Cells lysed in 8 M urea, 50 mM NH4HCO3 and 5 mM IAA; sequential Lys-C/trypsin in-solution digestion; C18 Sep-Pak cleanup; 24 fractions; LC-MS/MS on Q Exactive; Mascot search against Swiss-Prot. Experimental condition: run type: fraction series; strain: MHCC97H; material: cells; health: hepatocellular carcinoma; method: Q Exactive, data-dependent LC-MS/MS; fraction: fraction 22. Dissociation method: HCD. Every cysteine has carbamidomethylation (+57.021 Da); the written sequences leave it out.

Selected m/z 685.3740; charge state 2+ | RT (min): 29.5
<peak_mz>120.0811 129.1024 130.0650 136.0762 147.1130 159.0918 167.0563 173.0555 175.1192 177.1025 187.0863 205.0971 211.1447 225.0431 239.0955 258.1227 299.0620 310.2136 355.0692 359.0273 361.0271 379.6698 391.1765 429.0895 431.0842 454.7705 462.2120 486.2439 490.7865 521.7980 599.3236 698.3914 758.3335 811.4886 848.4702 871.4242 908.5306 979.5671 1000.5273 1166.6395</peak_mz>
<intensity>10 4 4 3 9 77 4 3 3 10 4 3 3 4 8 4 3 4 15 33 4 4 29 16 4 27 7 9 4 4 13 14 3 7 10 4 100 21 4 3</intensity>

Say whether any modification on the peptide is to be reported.
No, there is none to report.

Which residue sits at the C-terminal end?
Arginine [R].

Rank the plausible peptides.
GFWAPLVLSHSR
Assignment confidence: 99%
Other candidates: n/a

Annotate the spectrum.
m/z 120.0811: imm(F)
m/z 159.0918: imm(W)
m/z 175.1192: y1+
m/z 177.1025: a2+
m/z 187.0863: b2-H2O+
m/z 205.0971: b2+
m/z 211.1447: internal-PL
m/z 258.1227: internal-WA
m/z 310.2136: internal-PLV
m/z 391.1765: b3+
m/z 454.7705: y8++
m/z 462.2120: b4+
m/z 486.2439: y4+
m/z 599.3236: y5+
m/z 698.3914: y6+
m/z 811.4886: y7+
m/z 908.5306: y8+
m/z 979.5671: y9+

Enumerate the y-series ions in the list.
y1, y4, y5, y6, y7, y8 and y9.